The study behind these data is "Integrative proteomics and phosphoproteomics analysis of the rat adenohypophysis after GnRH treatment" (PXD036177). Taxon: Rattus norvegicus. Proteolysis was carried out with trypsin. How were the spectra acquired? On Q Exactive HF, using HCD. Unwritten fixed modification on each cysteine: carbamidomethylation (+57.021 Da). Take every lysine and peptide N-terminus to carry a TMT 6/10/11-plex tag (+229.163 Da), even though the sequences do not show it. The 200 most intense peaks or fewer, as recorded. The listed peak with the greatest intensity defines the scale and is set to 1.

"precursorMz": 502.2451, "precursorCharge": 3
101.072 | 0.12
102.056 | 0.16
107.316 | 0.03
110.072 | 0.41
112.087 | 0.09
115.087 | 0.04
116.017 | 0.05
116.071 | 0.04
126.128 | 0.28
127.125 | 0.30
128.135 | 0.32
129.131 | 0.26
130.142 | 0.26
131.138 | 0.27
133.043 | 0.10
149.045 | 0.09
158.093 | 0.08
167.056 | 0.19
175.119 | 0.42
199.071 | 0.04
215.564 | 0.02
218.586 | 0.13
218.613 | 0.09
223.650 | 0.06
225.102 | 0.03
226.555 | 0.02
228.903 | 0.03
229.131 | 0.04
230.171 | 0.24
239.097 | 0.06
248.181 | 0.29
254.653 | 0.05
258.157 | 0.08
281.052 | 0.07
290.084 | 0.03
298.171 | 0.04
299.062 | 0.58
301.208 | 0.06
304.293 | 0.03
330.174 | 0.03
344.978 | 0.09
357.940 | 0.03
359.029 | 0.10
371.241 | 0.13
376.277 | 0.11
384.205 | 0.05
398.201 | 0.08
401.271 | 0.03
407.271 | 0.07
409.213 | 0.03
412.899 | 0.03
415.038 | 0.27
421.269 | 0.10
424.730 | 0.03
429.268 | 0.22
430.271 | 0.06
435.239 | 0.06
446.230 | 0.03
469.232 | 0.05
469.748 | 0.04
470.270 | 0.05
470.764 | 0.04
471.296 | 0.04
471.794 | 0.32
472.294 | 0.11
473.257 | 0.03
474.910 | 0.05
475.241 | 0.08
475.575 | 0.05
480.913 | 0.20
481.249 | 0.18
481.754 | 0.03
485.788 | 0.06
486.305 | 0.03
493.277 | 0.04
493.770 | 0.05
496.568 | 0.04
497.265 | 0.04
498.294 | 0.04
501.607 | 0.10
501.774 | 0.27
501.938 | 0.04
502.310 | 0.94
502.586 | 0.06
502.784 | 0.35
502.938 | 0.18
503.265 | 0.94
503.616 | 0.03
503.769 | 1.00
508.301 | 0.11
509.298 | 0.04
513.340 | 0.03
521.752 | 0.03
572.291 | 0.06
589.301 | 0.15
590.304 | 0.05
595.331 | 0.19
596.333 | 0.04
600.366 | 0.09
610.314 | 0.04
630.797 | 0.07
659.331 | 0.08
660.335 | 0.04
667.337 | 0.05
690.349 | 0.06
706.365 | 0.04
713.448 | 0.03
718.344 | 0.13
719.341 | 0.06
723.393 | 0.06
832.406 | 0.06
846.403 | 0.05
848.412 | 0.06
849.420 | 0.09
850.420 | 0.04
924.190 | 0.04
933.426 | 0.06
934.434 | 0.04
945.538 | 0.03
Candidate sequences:
1. AQCEQSHLM[Oxidation]R (prob. 99%)
PTMs: oxidation on M9
Calculated monoisotopic mass: 1503.7125 Da
Error: +0.6 ppm
Share of listed intensity explained: 39%
Backbone bonds with an ion: 8 of 9
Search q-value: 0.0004
Observed mass: 1503.713 Da
Residues the ladder does not order: L8-M9
Ion assignments: 101.072 imm(Q), 102.056 imm(E), 110.072 imm(H), 112.087 imm(R-NH3), 126.128 reporter, 127.125 reporter, 128.135 reporter, 129.131 reporter, 130.142 reporter, 131.138 reporter, 133.043 imm(C(cam)), 158.093 y1-NH3, 175.119 y1, 230.171 tag ion, 258.157 y2-CH4SO, 298.171 y5-CH4SO++, 301.208 b1, 330.174 y5++, 371.241 y3-CH4SO, 401.271 a2, 429.268 b2, 430.271 b2 13C, 435.239 y3, 480.913 parent-CH4SO+++, 481.249 parent-CH4SO+++ 13C, 496.568 parent-NH3+++, 508.301 y4-CH4SO, 572.291 y4, 589.301 b3, 590.304 b3 13C, 595.331 y5-CH4SO, 596.333 y5-CH4SO 13C, 659.331 y5, 660.335 y5 13C, 690.349 a4, 718.344 b4, 719.341 b4 13C, 723.393 y6-CH4SO, 846.403 b5, 933.426 b6, 934.434 b6 13C